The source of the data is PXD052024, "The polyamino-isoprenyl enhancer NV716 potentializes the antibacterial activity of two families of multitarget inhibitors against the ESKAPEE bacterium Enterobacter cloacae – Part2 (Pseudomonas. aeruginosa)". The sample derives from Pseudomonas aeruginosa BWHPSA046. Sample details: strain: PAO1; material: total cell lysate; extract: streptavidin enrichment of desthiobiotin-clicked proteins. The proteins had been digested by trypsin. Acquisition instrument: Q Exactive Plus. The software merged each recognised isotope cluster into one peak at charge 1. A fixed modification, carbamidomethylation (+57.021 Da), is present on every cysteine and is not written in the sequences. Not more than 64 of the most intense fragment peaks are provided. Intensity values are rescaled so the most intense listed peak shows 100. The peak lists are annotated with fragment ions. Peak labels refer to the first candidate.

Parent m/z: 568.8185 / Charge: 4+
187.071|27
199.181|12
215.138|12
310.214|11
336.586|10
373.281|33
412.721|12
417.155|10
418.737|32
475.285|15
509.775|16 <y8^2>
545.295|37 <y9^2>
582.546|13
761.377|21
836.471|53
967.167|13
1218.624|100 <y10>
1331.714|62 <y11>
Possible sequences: {"SLRPGGLFLLEAYRPEQLGR": 0.60, "none of these": 0.40}